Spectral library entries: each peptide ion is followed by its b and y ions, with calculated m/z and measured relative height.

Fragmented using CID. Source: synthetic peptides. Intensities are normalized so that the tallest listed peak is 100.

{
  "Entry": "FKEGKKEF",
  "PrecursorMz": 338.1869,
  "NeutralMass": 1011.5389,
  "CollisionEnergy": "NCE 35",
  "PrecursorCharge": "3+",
  "mzs": [166.086, 276.171, 295.668, 304.674, 359.716, 369.195, 405.213, 423.224, 424.237, 433.243, 590.330],
  "intensities": [5, 9, 3, 70, 3, 4, 19, 3, 16, 100, 3],
  "assignment": ["y1", "b2", "b5²⁺", "y5²⁺", "b6²⁺", "y6²⁺", "b3", "y3", "b7²⁺", "y7²⁺", "b5"]
}

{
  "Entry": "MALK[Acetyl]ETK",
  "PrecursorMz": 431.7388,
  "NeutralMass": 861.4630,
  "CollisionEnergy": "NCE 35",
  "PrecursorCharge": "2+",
  "mzs": [147.113, 203.085, 248.160, 316.169, 330.700, 358.686, 366.219, 377.203, 486.274, 547.309, 615.317, 660.393, 716.365, 731.430],
  "intensities": [3, 30, 18, 11, 16, 4, 3, 7, 5, 34, 15, 100, 5, 55],
  "assignment": ["y1", "b2", "y2", "b3", "y5²⁺", "b6²⁺", "y6²⁺", "y3", "b4", "y4", "b5", "y5", "b6", "y6"]
}

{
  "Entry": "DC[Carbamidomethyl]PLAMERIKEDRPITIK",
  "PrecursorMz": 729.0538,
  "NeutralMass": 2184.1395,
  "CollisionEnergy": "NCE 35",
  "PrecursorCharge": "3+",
  "mzs": [260.197, 276.065, 364.245, 373.118, 421.758, 486.202, 550.327, 557.239, 571.381, 606.869, 607.805, 672.326, 684.920, 688.279, 749.441, 807.890, 814.961, 817.322, 842.509, 850.480, 856.416, 907.022, 912.958, 955.548, 963.482, 971.552, 973.423, 1020.024, 1086.507, 1099.647, 1343.645, 1458.672],
  "intensities": [1, 4, 4, 2, 4, 3, 2, 3, 2, 3, 1, 10, 19, 3, 3, 4, 11, 4, 6, 17, 3, 8, 4, 100, 5, 5, 2, 11, 1, 1, 2, 1],
  "assignment": ["y2", "b2", "y6²⁺", "b3", "y7²⁺", "b4", "y9²⁺", "b5", "y5", "y10²⁺", "b10²⁺", "b11²⁺", "y11²⁺", "b6", "y12²⁺", "b13²⁺", "y13²⁺", "b7", "y7", "y14²⁺", "b14²⁺", "y15²⁺", "b15²⁺", "y16²⁺", "b16²⁺", "y8", "b8", "b17²⁺", "b9", "y9", "b11", "b12"]
}

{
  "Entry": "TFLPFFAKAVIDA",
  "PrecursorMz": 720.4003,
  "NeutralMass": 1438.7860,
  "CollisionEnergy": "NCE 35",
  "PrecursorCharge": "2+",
  "mzs": [249.123, 318.166, 344.205, 362.207, 417.234, 459.260, 476.768, 488.271, 491.274, 512.287, 539.800, 561.821, 596.342, 606.329, 616.366, 618.363, 669.876, 675.876, 687.404, 753.397, 824.434, 834.472, 952.529, 981.540, 1023.566, 1078.593, 1122.635, 1191.677, 1235.719],
  "intensities": [20, 11, 3, 23, 3, 4, 2, 3, 2, 5, 50, 19, 57, 16, 10, 41, 10, 71, 19, 10, 13, 10, 5, 9, 9, 100, 49, 8, 26],
  "assignment": ["b2", "y3", "y7²⁺", "b3", "y4", "b4", "b8²⁺", "y5", "y9²⁺", "b9²⁺", "y10²⁺", "b10²⁺", "y11²⁺", "b5", "y6", "b11²⁺", "y12²⁺", "b12²⁺", "y7", "b6", "b7", "y8", "b8", "y9", "b9", "y10", "b10", "y11", "b11"]
}

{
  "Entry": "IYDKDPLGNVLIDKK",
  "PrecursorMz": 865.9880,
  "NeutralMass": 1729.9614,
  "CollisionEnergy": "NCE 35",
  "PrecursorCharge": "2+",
  "mzs": [275.208, 390.235, 392.182, 503.319, 520.277, 548.840, 606.353, 616.403, 635.304, 670.401, 671.374, 715.471, 727.914, 728.888, 792.935, 809.446, 829.514, 845.440, 886.536, 902.462, 999.620, 1016.505, 1096.672, 1115.573, 1211.699, 1228.657, 1339.794, 1341.741, 1454.821, 1456.768, 1584.863],
  "intensities": [7, 5, 4, 4, 8, 2, 3, 6, 56, 20, 1, 3, 13, 1, 6, 6, 3, 7, 9, 2, 3, 3, 100, 6, 28, 7, 2, 11, 3, 30, 3],
  "assignment": ["y2", "y3", "b3", "y4", "b4", "y10²⁺", "y11²⁺", "y5", "b5", "y12²⁺", "b12²⁺", "y6", "y13²⁺", "b13²⁺", "b14²⁺", "y14²⁺", "y7", "b7", "y8", "b8", "y9", "b9", "y10", "b10", "y11", "b11", "y12", "b12", "y13", "b13", "b14"]
}